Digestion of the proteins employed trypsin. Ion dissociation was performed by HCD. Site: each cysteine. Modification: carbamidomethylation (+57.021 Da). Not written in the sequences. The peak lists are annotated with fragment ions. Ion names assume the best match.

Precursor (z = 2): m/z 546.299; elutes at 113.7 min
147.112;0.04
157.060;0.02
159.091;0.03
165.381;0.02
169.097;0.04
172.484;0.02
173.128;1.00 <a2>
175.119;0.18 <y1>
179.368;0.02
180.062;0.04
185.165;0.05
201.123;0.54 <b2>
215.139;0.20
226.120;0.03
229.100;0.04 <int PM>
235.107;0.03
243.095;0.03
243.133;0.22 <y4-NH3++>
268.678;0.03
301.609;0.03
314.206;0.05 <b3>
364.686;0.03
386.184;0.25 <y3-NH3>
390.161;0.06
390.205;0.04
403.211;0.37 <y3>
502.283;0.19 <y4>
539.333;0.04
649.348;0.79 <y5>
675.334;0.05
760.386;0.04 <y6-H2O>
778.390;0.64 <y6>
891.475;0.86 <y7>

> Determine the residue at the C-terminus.
R (arginine).

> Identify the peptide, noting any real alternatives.
TVLEFVPMR (confidence 99%)